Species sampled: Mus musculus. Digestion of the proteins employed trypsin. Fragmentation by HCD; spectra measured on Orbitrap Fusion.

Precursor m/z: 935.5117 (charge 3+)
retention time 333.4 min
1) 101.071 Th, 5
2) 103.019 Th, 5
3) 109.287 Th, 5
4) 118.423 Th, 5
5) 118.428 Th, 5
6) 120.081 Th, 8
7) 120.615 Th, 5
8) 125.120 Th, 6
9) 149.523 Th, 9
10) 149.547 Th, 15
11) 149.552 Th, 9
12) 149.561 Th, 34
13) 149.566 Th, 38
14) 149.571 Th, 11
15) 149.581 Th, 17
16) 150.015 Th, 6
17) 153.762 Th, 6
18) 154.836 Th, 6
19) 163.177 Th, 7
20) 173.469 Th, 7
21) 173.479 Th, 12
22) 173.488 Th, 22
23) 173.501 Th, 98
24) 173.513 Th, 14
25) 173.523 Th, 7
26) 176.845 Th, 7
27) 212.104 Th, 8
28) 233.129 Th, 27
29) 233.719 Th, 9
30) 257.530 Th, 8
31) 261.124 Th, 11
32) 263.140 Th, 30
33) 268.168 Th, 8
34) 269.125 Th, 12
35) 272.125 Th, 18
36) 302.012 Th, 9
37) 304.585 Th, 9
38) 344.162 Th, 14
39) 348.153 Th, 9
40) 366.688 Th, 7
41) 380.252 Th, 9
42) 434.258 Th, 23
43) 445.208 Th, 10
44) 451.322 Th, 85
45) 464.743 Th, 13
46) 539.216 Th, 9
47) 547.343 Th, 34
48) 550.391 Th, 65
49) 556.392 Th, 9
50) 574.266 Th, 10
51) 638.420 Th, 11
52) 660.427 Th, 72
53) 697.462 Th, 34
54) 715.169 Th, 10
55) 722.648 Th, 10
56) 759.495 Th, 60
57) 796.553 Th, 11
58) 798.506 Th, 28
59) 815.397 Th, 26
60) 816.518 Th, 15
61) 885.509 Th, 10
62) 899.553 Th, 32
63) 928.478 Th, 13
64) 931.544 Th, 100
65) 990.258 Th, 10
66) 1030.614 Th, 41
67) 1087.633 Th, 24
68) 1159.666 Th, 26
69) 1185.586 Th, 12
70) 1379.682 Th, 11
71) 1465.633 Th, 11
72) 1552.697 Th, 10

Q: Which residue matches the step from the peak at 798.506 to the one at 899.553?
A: They sit 101.047 apart, and that matches threonine (T) (residue mass 101.048).

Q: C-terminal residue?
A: Lysine [K].

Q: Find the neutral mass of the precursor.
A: The neutral mass is 2803.513 Da, from (m/z − 1.00728) × 3.

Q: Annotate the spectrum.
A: 451.322: y1, 550.391: y2, 697.462: y3, 798.506: y4, 899.553: y5, 1159.666: y7, 434.258: b1, 547.343: b2, 660.427: b3, 759.495: b4, 816.518: b5, 931.544: b6, 1030.614: b7, 1087.633: b8, 233.129: internal PY-CO, 261.124: internal PY, 272.125: internal VGD, 101.071: imm. Q, 120.081: imm. F

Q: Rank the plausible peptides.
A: (tmtpro)-EILVGDVGQTVDDPYTTFVK(tmtpro)
ID confidence: almost certain, 99%

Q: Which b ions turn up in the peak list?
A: b1, b2, b3, b4, b5, b6, b7 and b8.

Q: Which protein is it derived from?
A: Cofilin-1 (Cfl1, P18760), residues 54 to 73.

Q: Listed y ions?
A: y1, y2, y3, y4, y5 and y7.

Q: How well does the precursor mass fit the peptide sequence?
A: The expected m/z is 935.5120, making the error -0.3 ppm.